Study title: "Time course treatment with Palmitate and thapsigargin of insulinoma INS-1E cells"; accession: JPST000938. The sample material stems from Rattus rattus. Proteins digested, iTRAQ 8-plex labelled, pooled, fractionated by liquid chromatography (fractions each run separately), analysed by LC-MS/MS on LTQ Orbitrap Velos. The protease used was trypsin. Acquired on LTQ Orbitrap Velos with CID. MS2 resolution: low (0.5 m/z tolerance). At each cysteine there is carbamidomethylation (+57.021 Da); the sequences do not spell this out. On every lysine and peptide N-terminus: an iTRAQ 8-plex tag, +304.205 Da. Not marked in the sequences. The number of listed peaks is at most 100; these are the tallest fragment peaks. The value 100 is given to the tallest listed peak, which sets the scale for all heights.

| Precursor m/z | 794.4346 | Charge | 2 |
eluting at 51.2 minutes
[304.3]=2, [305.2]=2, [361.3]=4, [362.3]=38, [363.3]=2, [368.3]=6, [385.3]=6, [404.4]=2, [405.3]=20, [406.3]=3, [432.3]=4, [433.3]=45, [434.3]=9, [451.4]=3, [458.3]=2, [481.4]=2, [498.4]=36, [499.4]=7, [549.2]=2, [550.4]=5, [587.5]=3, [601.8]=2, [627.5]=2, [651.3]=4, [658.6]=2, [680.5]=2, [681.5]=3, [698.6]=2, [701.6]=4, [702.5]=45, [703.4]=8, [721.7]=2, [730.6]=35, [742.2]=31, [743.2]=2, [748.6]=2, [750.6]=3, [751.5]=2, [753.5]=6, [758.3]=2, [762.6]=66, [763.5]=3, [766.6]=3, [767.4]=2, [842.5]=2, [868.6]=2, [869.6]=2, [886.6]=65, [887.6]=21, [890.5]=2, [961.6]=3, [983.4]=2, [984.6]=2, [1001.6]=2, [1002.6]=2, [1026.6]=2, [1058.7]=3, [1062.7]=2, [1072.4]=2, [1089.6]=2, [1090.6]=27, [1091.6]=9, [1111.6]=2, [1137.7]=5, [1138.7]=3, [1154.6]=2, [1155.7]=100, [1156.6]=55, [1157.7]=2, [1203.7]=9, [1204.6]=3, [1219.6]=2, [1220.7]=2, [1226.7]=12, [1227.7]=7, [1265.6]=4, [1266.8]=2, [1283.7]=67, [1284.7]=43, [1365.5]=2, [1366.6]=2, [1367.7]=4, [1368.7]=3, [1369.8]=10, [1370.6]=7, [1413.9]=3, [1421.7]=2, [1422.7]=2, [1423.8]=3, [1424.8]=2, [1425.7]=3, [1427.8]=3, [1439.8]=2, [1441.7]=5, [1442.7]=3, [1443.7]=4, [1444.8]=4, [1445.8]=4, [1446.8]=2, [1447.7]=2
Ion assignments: y(11) at 1155.7 | y(8) at 886.6 | y(11) iso1 at 1156.6 | b(5) at 702.5 | b(2) at 433.3 | b(1) at 362.3 | y(4) at 498.4 | b(9) at 1090.6 | y(8) iso1 at 887.6 | a(2) at 405.3 | y(12) at 1226.7 | b(9) iso1 at 1091.6 | b(10) at 1203.7 | b(2) iso1 at 434.3 | b(5) iso1 at 703.4 | y(12) iso1 at 1227.7 | y(4) iso1 at 499.4 | y(3)-NH3 at 368.3 | y(3) at 385.3 | y(11)-H2O at 1137.7 | y(10) at 1058.7 | b(8) at 961.6 | y(6)-NH3 at 681.5 | b(4) at 587.5 | b(12) at 1413.9 | b(10) iso1 at 1204.6 | y(4)-NH3 at 481.4 | b(1) iso1 at 363.3 | y(8)-H2O at 868.6 | y(9) at 1001.6 | b(7) at 890.5 | y(8)-H2O iso1 at 869.6
Rank 1: GAPGDTSAELPLR
Reliability: 99%
PTMs: only the fixed ones
Molecular formula: C61[13C]7H114N19[15N]O23
Calculated monoisotopic mass: 1586.8571 Da
From protein: Alpha-ketoglutarate-dependent dioxygenase alkB homolog 3 (Alkbh3, Q5XIC8)
Protein positions: 283-295
Residues whose order the peaks leave open: T6-S7, P11-L12